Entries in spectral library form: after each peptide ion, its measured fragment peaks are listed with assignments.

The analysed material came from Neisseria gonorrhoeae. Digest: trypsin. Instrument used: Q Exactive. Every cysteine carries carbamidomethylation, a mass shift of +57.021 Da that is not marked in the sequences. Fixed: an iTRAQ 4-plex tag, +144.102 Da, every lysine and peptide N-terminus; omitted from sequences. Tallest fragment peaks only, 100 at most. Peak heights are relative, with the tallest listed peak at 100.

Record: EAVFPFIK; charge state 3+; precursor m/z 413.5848
120.081: 52 (Imm-F), 140.959: 4,
145.109: 11 (whole tag), 162.941: 2,
189.016: 1, 217.133: 14 (internal-FP-28),
228.183: 2, 229.208: 22,
230.928: 1, 233.164: 2,
233.221: 41, 245.129: 6 (internal-FP),
246.157: 11 (a(1)), 246.193: 8,
274.152: 28 (b(1)), 274.183: 1,
278.902: 3, 290.213: 3,
291.215: 88 (y(1)), 300.885: 26,
301.141: 7, 301.196: 3,
317.194: 8 (a(2)), 322.866: 8,
324.713: 1 (y(4)(2+)), 343.184: 2,
345.189: 71 (b(2)), 378.869: 2,
398.252: 2, 402.293: 2,
404.299: 64 (y(2)), 408.265: 2,
416.262: 41 (a(3)), 442.252: 3,
444.257: 100 (b(3)), 551.367: 35 (y(3)),
563.330: 15 (a(4)), 591.326: 38 (b(4)),
648.419: 10 (y(4)), 687.384: 2,
743.069: 2, 743.206: 4,
805.587: 3, 885.516: 4
Chance of being right: 0.99

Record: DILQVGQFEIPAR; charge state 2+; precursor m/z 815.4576
110.072: 2, 112.087: 2 (Imm-R-17),
120.081: 4 (Imm-F), 141.102: 2 (internal-PA-28),
145.109: 7 (whole tag), 159.091: 2,
163.120: 3, 169.097: 4 (internal-PA),
175.119: 15 (y(1)), 186.087: 6 (internal-GQ),
186.124: 2, 188.152: 18,
216.146: 4, 227.214: 24,
231.215: 24, 233.222: 30,
242.150: 3 (internal-LQ), 246.156: 2 (y(2)),
258.134: 4, 260.137: 79 (b(1)),
277.118: 5 (internal-FE), 283.177: 2,
285.156: 4 (internal-QVG), 288.135: 2,
291.215: 7, 315.178: 2,
315.214: 3, 326.182: 22 (y(3)-17),
333.156: 4 (internal-GQF), 343.209: 32 (y(3)),
345.226: 22 (a(2)), 371.215: 2,
372.238: 5, 373.221: 59 (b(2)),
388.269: 8, 390.201: 2 (internal-FEI),
396.188: 4, 405.179: 2 (internal-QFE),
434.202: 2, 439.265: 3 (y(4)-17),
445.172: 3, 455.357: 2,
456.293: 32 (y(4)), 457.256: 2,
458.311: 18 (a(3)), 462.198: 6 (internal-GQFE),
462.268: 1, 484.302: 3,
486.305: 47 (b(3)), 503.333: 10,
516.293: 2, 543.256: 4,
561.270: 3, 568.289: 4,
585.334: 6 (y(5)), 586.369: 10 (a(4)),
612.357: 1, 614.364: 58 (b(4)),
616.358: 2, 629.346: 3 (y(11)(2+)),
705.345: 4, 713.435: 14 (b(5)),
732.403: 15 (y(6)), 743.105: 5,
743.233: 2, 747.393: 3,
763.360: 1, 770.459: 3 (b(6)),
787.483: 2, 802.400: 2,
806.950: 4 (prec-17(2+)), 807.441: 2,
843.442: 3 (y(7)-17), 860.459: 9 (y(7)),
881.478: 1 (b(7)-17), 898.515: 4 (b(7)),
899.493: 1, 900.465: 2 (y(8)-17),
917.484: 100 (y(8)), 1016.552: 76 (y(9)),
1024.465: 12, 1026.525: 3,
1045.586: 3 (b(8)), 1109.570: 2,
1126.611: 6 (y(10)-18), 1127.587: 23 (y(10)-17),
1129.575: 3, 1144.612: 79 (y(10)),
1157.579: 1, 1174.628: 6 (b(9)),
1222.661: 1, 1225.721: 2,
1257.696: 56 (y(11)), 1353.757: 1 (y(12)-17),
1370.776: 28 (y(12)), 1468.776: 4,
1485.808: 43, 1487.802: 6,
1627.846: 5, 1629.905: 40 (prec)
Chance of being right: 0.99

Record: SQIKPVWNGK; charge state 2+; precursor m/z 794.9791
145.109: 12 (whole tag), 175.119: 3,
184.497: 2, 204.147: 1 (a(1)),
216.183: 2, 227.208: 20,
228.182: 4, 231.215: 22,
233.222: 29, 244.178: 3,
291.215: 7 (y(1)), 301.200: 3,
315.216: 5, 317.158: 3,
348.237: 9 (y(2)), 360.199: 8 (b(2)),
374.177: 1, 386.289: 3,
400.193: 4, 414.283: 6,
418.205: 5, 445.246: 1,
445.298: 2, 459.305: 1,
462.278: 7 (y(3)), 469.327: 1 (internal-KPV),
471.310: 5 (b(6)(2+)), 473.293: 6,
489.282: 2, 499.261: 3,
517.276: 5, 570.374: 2,
601.381: 4, 630.336: 1,
648.358: 12 (y(4)), 652.337: 1,
666.308: 1, 717.486: 5 (a(4)),
738.021: 4, 745.481: 16 (b(4)),
747.413: 1, 785.968: 1 (prec-18(2+)),
789.420: 1, 797.502: 1,
827.458: 4 (y(6)-17), 843.486: 1,
844.480: 33 (y(6)), 890.472: 6,
941.602: 4 (b(6)), 1018.538: 4,
1019.524: 4, 1116.681: 4 (y(7)),
1117.655: 5, 1174.616: 21,
1273.683: 8, 1344.728: 13,
1443.793: 7, 1444.847: 25,
1571.929: 10, 1588.950: 100 (prec)
Chance of being right: 0.99

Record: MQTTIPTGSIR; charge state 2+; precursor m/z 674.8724
110.072: 2, 112.087: 1 (Imm-R-17),
120.081: 3, 136.076: 1,
145.109: 35 (whole tag), 158.093: 3 (y(1)-17),
167.082: 1, 175.119: 14 (y(1)),
184.485: 1, 199.108: 1,
212.103: 5, 216.183: 11,
227.214: 28, 231.215: 35,
233.222: 44, 235.119: 1,
244.093: 2, 244.178: 6,
246.156: 2, 248.156: 5 (a(1)),
271.176: 1 (y(2)-17), 273.167: 2,
276.149: 6 (b(1)), 277.119: 1,
291.215: 6, 313.151: 3,
315.130: 2, 325.151: 2,
325.233: 2, 330.181: 2,
341.145: 8, 343.161: 3 (internal-PTGS),
347.203: 5, 390.693: 2,
395.155: 3, 402.249: 2,
404.209: 4 (b(2)), 405.259: 2,
412.183: 6, 428.255: 2,
444.191: 2, 466.195: 2,
483.220: 3, 487.246: 5 (b(3)-18),
505.254: 2 (b(3)), 537.260: 2,
544.264: 3, 562.280: 3,
570.270: 3, 588.287: 8 (b(4)-18),
595.315: 2, 606.302: 6 (b(4)),
613.332: 8 (y(6)-17), 623.316: 3,
630.359: 26 (y(6)), 642.342: 1,
664.850: 2, 665.346: 3,
665.860: 5 (prec-18(2+)), 694.353: 5,
701.380: 4 (b(5)-18), 719.388: 2 (b(5)),
726.403: 1, 737.970: 2,
743.438: 5 (y(7)), 765.388: 12,
780.378: 4, 844.489: 11 (y(8)),
883.495: 2, 894.430: 7,
901.510: 2, 938.498: 2,
945.538: 20 (y(9)), 991.467: 2,
992.454: 1, 1008.469: 6,
1026.622: 2, 1055.588: 4 (y(10)-18),
1056.574: 5 (y(10)-17), 1061.507: 3,
1073.595: 21 (y(10)), 1075.615: 1,
1088.502: 4, 1089.491: 1,
1105.527: 100, 1160.611: 5,
1168.620: 3, 1169.602: 2,
1184.660: 2, 1186.616: 3,
1187.606: 3, 1190.605: 5,
1204.627: 59, 1206.648: 7,
1264.703: 2, 1282.658: 9,
1284.679: 4, 1286.673: 27,
1346.709: 20, 1348.733: 41 (prec)
Chance of being right: 0.99